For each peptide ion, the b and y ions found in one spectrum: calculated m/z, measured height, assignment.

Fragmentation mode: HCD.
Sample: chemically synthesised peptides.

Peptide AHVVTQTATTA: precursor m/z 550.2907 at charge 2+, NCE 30
-----
191.103 = 100 y_2
209.103 = 68 b_2
308.172 = 60 b_3
891.478 = 48 y_9
808.431 = 41 b_8
737.394 = 40 b_7
636.346 = 32 b_6
407.240 = 26 b_4
292.150 = 25 y_3
909.479 = 24 b_9
369.201 = 20 b_7^2+
508.288 = 12 b_5
404.719 = 11 b_8^2+
455.243 = 11 b_9^2+
505.767 = 8 b_10^2+
-----

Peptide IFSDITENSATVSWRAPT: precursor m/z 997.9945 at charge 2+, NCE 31
-----
717.368 = 100 y_6
463.219 = 59 b_4
1419.686 = 54 y_13
261.160 = 40 b_2
1189.596 = 37 y_11
917.484 = 36 y_8
217.118 = 31 y_2
444.257 = 30 y_4
1075.553 = 30 y_10
988.521 = 29 y_9
1318.639 = 28 y_12
630.336 = 26 y_5
816.436 = 24 y_7
288.155 = 11 y_3
576.303 = 9 b_5
348.192 = 8 b_3
1532.770 = 6 y_14
1734.829 = 6 y_16
677.350 = 4 b_6
806.393 = 4 b_7
920.436 = 3 b_8
1647.797 = 3 y_15
1007.468 = 2 b_9
1707.834 = 2 b_15
1778.871 = 2 b_16
-----

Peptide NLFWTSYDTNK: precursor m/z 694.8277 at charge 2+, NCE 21
-----
1014.453 = 100 y_8
1161.521 = 91 y_9
375.203 = 75 b_3
228.134 = 62 b_2
828.373 = 61 y_7
727.326 = 27 y_6
581.264 = 22 y_9^2+
561.282 = 17 b_4
662.330 = 9 b_5
640.294 = 8 y_5
477.230 = 6 y_4
637.806 = 5 y_10^2+
362.203 = 4 y_3
261.156 = 3 y_2
147.113 = 2 y_1
507.730 = 2 y_8^2+
749.362 = 2 b_6
1027.452 = 2 b_8
912.425 = 1 b_7
-----